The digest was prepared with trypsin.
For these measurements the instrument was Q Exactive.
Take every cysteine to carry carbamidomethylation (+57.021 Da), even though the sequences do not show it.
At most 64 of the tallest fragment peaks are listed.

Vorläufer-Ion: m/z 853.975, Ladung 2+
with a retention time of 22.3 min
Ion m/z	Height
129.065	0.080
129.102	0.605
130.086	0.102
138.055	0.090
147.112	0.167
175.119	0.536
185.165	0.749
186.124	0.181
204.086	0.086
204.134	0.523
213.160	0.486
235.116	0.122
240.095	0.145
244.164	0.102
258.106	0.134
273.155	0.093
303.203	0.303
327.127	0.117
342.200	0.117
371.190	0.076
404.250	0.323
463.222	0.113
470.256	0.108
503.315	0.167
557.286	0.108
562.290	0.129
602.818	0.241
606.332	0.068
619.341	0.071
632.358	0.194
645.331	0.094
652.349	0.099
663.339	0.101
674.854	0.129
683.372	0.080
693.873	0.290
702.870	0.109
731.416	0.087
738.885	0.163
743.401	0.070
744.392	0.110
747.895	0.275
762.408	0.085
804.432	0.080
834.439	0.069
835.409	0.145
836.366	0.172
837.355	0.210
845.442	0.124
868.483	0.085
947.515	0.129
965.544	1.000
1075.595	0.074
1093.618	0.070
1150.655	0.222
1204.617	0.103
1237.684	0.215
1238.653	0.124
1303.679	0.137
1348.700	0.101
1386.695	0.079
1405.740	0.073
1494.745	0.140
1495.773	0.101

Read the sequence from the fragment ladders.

With m/z 853.975 and charge 2+, the precursor has a neutral mass of 1705.935 Da.

y ions in order from the C-terminus, measured from water plus a proton (19.018):
y1 147.112: +128.094 = K
y2 204.134: +57.022 = G
y3 303.203: +99.069 = V
y4 404.250: +101.047 = T
y5 503.315: +99.065 = V
y6 632.358: +129.043 = E
y7 731.416: +99.058 = V
y8 868.483: +137.067 = H
y9 965.544: +97.061 = P
y11 1150.655: +185.111 = a mass that would fit G + K
y12 1237.684: +87.029 = S
The gap from the last y ion to the whole peptide (MH+) is 469.26, which corresponds to residues not identified by this step

b series, read from the N-terminus, beginning at a proton (1.007):
b2 213.160: +212.153 = a mass that would fit L/I + V
b3 342.200: +129.040 = E
b4 470.256: +128.056 = Q
b5 557.286: +87.030 = S
b? 1075.595: +518.309 = residues not identified by this step

Partial sequence: [212.153 Da]EQS[185.111 Da]PHVEVTVGK.

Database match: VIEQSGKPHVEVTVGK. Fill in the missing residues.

212.153: VI, 212.152 by calculation
185.111: GK, 185.116 by calculation
Calculated mass 1705.936 Da; observed 1705.935 Da.

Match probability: 99%
Annotated peaks: 147.11 y1; 204.13 y2; 303.20 y3; 404.25 y4; 503.32 y5; 632.36 y6; 731.42 y7; 868.48 y8; 965.54 y9; 1093.62 y10; 1150.66 y11; 1237.68 y12; 619.34 y12^2+; 683.37 y13^2+; 747.90 y14^2+; 804.43 y15^2+; 213.16 b2; 342.20 b3; 470.26 b4; 557.29 b5; 1075.60 b10; 1204.62 b11; 602.82 b11^2+; 1303.68 b12; 652.35 b12^2+; 702.87 b13^2+; 129.10 y1-H2O; 130.09 y1-NH3; 186.12 y2-H2O; 947.52 y9-H2O; 1348.70 y13-NH3; 674.85 y13-NH3^2+; 738.89 y14-H2O^2+; 693.87 b13-H2O^2+; 743.40 b14-H2O^2+; 185.17 a2; 845.44 precursor-NH3^2+; 235.12 int(PH); 240.10 int(EQ-H2O); 258.11 int(EQ); 273.16 int(SGK); 371.19 int(IEQ); 663.34 int(PHVEVT)